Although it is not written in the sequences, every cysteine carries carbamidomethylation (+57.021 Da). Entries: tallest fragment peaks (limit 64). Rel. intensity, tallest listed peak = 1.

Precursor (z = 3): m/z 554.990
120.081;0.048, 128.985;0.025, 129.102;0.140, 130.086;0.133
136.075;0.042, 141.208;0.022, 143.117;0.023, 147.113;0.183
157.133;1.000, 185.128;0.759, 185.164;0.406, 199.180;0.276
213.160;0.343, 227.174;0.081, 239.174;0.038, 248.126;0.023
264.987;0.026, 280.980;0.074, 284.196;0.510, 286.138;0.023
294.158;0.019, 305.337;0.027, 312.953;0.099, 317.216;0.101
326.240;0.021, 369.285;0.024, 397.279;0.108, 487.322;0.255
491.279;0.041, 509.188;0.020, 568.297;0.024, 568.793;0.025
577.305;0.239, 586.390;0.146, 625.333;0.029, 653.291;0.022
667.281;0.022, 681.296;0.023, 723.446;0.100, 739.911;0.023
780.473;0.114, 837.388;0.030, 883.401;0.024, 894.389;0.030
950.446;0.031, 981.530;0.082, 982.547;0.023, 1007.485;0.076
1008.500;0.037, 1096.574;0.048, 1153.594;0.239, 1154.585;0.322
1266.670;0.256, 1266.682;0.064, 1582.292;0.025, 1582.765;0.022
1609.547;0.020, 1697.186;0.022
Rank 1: AIVLIGDSNGHVGLGIK, 99%
Mods: none
Bond coverage: 12 of 16
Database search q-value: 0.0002
Neutral mass: 1661.948 Da
Marked peaks: 129.102 [y1-18]; 130.086 [y1-17]; 147.113 [y1]; 157.133 [a2]; 185.128 [b2]; 185.164 [internal IV-28]; 199.180 [internal LI-28]; 213.160 [internal IV]; 227.174 [internal LI]; 284.196 [b3]; 286.138 [internal IGD]; 294.158 [internal GHV]; 317.216 [y3]; 369.285 [a4]; 397.279 [b4]; 487.322 [y5]; 491.279 [y10^2]; 568.297 [y12-18^2]; 568.793 [y12-17^2]; 577.305 [y12^2]; 586.390 [y6]; 625.333 [y13-17^2]; 723.446 [y7]; 739.911 [y15^2]; 780.473 [y8]; 981.530 [y10]; 1096.574 [y11]; 1153.594 [y12]; 1266.682 [y13]

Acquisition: Species: Verticillium dahliae JR2. Sample details: strain: JR2; material: mycelium; medium: simulated xylem medium; time: 2 days; extract: GFP pull-down eluate. The digesting enzyme was trypsin. The spectra were recorded on Q Exactive HF. Fragment m/z values are singly charged equivalents where a charge could be assigned, and as recorded otherwise.